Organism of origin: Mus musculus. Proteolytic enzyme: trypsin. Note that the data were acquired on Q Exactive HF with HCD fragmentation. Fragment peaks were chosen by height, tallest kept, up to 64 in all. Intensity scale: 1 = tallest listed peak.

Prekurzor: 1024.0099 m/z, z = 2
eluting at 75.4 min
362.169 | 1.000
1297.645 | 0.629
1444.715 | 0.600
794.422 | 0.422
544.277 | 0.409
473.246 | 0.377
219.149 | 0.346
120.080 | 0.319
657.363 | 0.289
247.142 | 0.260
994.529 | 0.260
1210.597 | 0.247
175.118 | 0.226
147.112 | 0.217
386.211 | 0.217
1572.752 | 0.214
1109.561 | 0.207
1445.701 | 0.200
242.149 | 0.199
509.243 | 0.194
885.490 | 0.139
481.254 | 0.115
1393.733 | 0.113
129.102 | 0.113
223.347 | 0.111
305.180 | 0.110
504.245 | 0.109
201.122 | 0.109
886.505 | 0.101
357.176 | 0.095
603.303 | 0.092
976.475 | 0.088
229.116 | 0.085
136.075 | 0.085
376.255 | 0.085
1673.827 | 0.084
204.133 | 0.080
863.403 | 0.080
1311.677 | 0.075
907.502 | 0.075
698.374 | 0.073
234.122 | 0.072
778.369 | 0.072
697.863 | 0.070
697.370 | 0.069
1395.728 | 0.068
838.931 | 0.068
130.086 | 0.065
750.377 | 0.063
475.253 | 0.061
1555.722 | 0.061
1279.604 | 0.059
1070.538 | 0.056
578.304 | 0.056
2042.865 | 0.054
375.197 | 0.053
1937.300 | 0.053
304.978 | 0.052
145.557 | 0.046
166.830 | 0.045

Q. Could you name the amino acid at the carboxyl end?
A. R (arginine).

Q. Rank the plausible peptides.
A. VFDLQFSTDSIHLASPNR, firm

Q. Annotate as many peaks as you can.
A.
362.169,b3
1297.645,y12
1444.715,y13
794.422,y7
544.277,y5
473.246,y4
219.149,a2
120.080,F immonium
657.363,y6
247.142,b2
994.529,y9
1210.597,y11
175.118,y1
386.211,y3
1572.752,y14
1109.561,y10
242.149,int(LQ)
504.245,int(FDLQ)
201.122,int(SI)
357.176,int(DLQ)
603.303,b5
229.116,int(DL)
907.502,y8
778.369,y14-NH3++
750.377,b6
475.253,b4
1555.722,y14-NH3
1279.604,y12-H2O

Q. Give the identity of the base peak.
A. The peak at m/z 362.169 belongs to b3, i.e. the first 3 residues (VFD), charge 1+.